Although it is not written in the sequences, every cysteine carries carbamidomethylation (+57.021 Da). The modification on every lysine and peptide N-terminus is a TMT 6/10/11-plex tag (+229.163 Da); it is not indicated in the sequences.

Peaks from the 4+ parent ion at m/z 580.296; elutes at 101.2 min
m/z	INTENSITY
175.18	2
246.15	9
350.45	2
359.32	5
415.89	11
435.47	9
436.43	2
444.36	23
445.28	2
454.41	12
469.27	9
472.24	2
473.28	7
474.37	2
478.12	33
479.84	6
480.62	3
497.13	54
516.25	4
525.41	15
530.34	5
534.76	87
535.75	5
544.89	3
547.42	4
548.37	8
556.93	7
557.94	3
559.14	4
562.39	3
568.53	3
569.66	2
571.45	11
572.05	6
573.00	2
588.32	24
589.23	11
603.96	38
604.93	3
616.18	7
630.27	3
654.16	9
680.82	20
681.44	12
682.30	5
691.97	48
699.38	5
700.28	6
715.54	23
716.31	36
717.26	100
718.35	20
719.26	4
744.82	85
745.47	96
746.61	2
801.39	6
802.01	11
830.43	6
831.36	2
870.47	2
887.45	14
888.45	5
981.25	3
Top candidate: HREEGVPGDPGAGLEDNLAR
How sure: 99%
PTMs: only the fixed ones; Formula: C94[13C]4H157N30[15N]O34; Monoisotopic mass: 2317.1614 Da; Bonds covered: 12 of 19; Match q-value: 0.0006; Residues the ladder does not order: H1-V6, P7-D9
Labelled peaks: {"y1": 175.18, "y2": 246.15, "y7(2+)": 415.89, "b10(3+)": 435.47, "y8(2+)": 444.36, "b11(3+)": 454.41, "b6(2+)": 469.27, "y4": 473.28, "y4 M+1": 474.37, "b12(3+)": 478.12, "y9(2+)": 479.84, "b13(3+)": 497.13, "b14(3+)": 534.76, "y11(2+)": 556.93, "y5": 588.32, "y5 M+1": 589.23, "b9(2+)": 603.96, "b17(3+)": 654.16, "b11(2+)": 680.82, "y6-H2O": 699.38, "y6-NH3": 700.28, "b19(3+)": 715.54, "b12(2+)": 716.31, "y6": 717.26, "y6 M+1": 718.35, "b13(2+)": 744.82, "b14(2+)": 801.39, "y7": 830.43, "y7 M+1": 831.36, "y8-NH3": 870.47, "y8": 887.45, "y8 M+1": 888.45}

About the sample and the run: The biological material was derived from Rattus norvegicus. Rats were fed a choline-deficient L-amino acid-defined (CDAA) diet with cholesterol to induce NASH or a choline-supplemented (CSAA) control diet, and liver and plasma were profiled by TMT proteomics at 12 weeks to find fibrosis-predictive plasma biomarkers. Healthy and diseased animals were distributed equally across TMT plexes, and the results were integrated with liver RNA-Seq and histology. Experimental condition: strain: Han Wistar (RjHan:WI); time: 12 weeks on diet; diet: CDAA and CSAA animals mixed in one TMT plex. Digestion of the proteins employed trypsin. Instrument: Orbitrap Fusion Lumos; fragmentation: CID. Fragment m/z values are accurate only to about 0.5.